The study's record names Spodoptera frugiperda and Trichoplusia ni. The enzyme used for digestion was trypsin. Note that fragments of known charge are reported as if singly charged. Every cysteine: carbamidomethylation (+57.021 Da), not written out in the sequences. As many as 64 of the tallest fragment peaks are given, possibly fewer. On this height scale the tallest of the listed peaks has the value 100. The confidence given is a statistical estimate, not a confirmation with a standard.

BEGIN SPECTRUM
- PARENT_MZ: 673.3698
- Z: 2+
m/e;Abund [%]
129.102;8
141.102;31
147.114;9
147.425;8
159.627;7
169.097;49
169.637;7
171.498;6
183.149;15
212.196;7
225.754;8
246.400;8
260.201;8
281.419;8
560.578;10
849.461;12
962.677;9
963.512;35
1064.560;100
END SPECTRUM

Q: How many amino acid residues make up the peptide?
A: A total of 13 residues.

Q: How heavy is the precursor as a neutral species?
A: Evaluating 2 × (m/z − 1.00728) gives 1344.725 Da.

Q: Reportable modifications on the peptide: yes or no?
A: Modifications to report: none.

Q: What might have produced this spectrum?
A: APITNSTSNSLLK [firm, 99%]

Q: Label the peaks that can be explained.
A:
y1	147.114
y2	260.201
y8	849.461
y9	963.512
y10	1064.560
b2	169.097
y1-H2O	129.102
a2	141.102

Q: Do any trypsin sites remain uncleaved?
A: None.

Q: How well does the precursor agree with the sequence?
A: Computed m/z 673.3697, giving +0.1 ppm error.